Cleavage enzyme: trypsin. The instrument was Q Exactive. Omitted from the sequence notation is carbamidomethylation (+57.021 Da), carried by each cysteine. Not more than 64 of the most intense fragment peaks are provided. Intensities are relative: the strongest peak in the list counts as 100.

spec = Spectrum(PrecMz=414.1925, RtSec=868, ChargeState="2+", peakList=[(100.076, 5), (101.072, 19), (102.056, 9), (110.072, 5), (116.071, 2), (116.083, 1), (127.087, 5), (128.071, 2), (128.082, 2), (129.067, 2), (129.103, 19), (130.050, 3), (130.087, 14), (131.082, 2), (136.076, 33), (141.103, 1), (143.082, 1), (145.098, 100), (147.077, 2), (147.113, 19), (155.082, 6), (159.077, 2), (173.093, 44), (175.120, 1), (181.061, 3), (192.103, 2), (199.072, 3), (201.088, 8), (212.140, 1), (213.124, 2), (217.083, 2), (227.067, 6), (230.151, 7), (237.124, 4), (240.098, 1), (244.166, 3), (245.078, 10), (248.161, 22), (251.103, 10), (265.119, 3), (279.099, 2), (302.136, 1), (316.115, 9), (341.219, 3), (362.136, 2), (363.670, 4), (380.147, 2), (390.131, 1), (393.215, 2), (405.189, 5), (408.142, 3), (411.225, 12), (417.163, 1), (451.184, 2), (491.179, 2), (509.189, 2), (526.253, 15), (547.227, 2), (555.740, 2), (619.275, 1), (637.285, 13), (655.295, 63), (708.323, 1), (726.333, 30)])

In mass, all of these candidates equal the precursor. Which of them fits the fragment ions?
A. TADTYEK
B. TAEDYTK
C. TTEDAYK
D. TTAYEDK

TAEDYTK, listed as B.

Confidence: firm
Peaks accounted for:
102.056,imm. E
129.103,y1-H2O
130.087,y1-NH3
136.076,imm. Y
145.098,a2
147.113,y1
155.082,b2-H2O
173.093,b2
201.088,internal-AE
217.083,internal-ED-CO
227.067,internal-ED-H2O
230.151,y2-H2O
237.124,internal-YT-CO
245.078,internal-ED
248.161,y2
251.103,internal-DY-CO
265.119,internal-YT
279.099,internal-DY
302.136,b3
316.115,internal-AED
362.136,internal-DYT-H2O
363.670,y6++
380.147,internal-DYT
390.131,internal-EDY-H2O
393.215,y3-H2O
405.189,precursor-H2O++
408.142,internal-EDY
411.225,y3
417.163,b4
509.189,internal-EDYT
526.253,y4
637.285,y5-H2O
655.295,y5
708.323,y6-H2O
726.333,y6